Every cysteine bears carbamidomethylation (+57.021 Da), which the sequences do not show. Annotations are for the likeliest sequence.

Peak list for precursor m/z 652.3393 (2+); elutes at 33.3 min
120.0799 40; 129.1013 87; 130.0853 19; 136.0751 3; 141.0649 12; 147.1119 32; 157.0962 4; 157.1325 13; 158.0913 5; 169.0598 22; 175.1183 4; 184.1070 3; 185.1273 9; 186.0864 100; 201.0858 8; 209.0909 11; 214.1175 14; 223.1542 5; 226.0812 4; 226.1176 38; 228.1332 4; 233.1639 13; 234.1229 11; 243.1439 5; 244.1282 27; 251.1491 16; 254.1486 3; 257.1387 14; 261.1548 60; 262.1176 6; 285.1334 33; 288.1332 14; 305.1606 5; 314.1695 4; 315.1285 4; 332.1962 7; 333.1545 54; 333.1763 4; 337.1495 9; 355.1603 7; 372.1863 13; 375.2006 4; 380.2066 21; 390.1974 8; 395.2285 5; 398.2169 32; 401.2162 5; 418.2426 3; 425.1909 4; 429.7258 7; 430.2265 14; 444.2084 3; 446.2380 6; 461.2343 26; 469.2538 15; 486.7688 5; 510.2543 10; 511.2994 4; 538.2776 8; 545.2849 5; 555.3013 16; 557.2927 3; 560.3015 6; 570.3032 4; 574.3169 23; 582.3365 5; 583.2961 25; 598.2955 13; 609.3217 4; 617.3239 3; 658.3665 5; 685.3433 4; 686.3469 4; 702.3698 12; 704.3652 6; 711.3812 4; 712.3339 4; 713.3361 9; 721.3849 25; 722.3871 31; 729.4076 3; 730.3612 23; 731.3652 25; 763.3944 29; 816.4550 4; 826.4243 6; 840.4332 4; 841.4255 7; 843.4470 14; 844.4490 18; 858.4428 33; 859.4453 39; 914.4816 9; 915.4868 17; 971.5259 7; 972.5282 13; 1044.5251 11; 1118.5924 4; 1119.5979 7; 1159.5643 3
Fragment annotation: 120.0799 = imm F; 129.1013 = y1-H2O+; 130.0853 = y1-NH3+; 147.1119 = y1+; 157.1325 = int(LA-CO); 158.0913 = a2+; 169.0598 = b2-NH3+; 185.1273 = int(LA); 186.0864 = b2+; 201.0858 = int(AE); 223.1542 = int(LH-CO); 234.1229 = int(NF-CO); 243.1439 = y2-H2O+; 244.1282 = y2-NH3+; 251.1491 = int(LH); 257.1387 = int(HF-CO); 261.1548 = y2+; 262.1176 = int(NF); 285.1334 = int(HF); 305.1606 = a3+; 314.1695 = int(LAE); 315.1285 = int(AEN); 332.1962 = int(FLA); 333.1545 = b3+; 372.1863 = y3-H2O+; 375.2006 = int(NFL); 390.1974 = y3+; 398.2169 = int(FLH); 418.2426 = a4+; 429.7258 = y7++; 444.2084 = y4-NH3+; 446.2380 = b4+; 461.2343 = y4+; 469.2538 = int(HFLA); 511.2994 = int(LHFL); 545.2849 = int(FLHF); 555.3013 = a5+; 557.2927 = y5-NH3+; 574.3169 = y5+; 583.2961 = b5+; 702.3698 = a6+; 704.3652 = y6-NH3+; 713.3361 = b6-NH3+; 721.3849 = y6+; 730.3612 = b6+; 826.4243 = b7-NH3+; 840.4332 = y7-H2O+; 843.4470 = b7+; 858.4428 = y7+; 914.4816 = b8+; 971.5259 = y8+; 1118.5924 = y9+
Candidate: ANFLHFLAENK (99%)
Bond coverage: 9 of 10; Organism: Flavobacterium johnsoniae

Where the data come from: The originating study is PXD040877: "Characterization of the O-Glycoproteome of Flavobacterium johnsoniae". The biological material was derived from Flavobacterium johnsoniae UW101. Recorded for this sample: strain: UW101; material: soluble fraction; extract: SDS-PAGE gel bands, trypsin digest. Enzyme: trypsin. What were the spectra measured on? Orbitrap Fusion Lumos.